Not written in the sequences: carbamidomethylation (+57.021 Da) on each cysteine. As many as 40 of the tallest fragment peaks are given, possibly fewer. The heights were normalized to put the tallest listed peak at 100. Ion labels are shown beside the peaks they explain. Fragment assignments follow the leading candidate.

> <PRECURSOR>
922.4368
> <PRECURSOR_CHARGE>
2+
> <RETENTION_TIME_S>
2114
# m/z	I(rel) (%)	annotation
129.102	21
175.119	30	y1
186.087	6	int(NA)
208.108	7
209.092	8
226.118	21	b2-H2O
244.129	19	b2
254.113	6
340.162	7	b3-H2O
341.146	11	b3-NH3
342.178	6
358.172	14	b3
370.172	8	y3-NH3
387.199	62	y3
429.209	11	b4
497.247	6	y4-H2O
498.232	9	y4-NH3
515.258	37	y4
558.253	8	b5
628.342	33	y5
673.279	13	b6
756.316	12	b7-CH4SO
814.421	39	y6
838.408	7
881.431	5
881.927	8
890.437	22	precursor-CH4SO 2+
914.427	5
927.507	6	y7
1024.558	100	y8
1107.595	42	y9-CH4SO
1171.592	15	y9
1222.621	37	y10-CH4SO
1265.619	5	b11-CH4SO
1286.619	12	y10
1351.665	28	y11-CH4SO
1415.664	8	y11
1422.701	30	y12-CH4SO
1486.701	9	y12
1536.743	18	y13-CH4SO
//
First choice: DKNAEDM[Oxidation]PLWIQPDR, probability 0.99
Formula: C79H122N22O27S
Monoisotopic mass: 1842.8570 Da
Explained intensity: 90%
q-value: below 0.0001

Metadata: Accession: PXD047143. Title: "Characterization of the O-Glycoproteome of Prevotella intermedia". Species: Prevotella intermedia ATCC 25611 = DSM 20706. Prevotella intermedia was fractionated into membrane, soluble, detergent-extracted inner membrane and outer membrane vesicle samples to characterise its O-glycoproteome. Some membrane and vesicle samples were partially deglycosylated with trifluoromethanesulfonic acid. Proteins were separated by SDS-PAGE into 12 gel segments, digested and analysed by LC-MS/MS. Conditions of this sample: strain: ATCC 25611. The digesting enzyme was trypsin. Instrument for these spectra: Orbitrap Fusion Lumos.